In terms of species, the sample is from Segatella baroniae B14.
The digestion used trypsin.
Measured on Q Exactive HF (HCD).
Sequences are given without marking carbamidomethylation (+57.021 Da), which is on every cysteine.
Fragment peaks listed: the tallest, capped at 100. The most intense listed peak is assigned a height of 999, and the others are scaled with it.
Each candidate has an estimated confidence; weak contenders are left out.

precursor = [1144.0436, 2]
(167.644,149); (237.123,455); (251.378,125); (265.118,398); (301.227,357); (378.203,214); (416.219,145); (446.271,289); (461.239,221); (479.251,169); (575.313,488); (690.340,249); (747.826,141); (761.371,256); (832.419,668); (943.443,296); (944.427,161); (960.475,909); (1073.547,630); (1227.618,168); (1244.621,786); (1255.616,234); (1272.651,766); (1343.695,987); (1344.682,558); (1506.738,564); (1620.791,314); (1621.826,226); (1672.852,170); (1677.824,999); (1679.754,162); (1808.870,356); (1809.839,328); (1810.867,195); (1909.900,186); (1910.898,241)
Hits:
1. TYLTMGNYAQALQAADEALSR | strong, 90%
PTMs: none | Elemental formula: C98H155N27O34S | Explained intensity: 74% | Backbone bonds with an ion: 15 of 20 | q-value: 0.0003 | Protein's organism: Segatella baroniae | Neutral mass: 2286.073 Da | Residues whose order the peaks leave open: T1-Y2, Q10-A11, A18-R21
Marked peaks:
ion	m/z
y16	1677.82
y13	1343.70
y9	960.48
y12	1272.65
y8	832.42
y10	1073.55
y14	1506.74
y5	575.31
a2	237.12
b2	265.12
y17	1808.87
y15	1620.79
y9-NH3	943.44
y4	446.27
y7	761.37
y6	690.34
y18 M+1	1910.90
y12-NH3	1255.62
b4-H2O	461.24
b3	378.20
y18	1909.90
b4	479.25
b8	944.43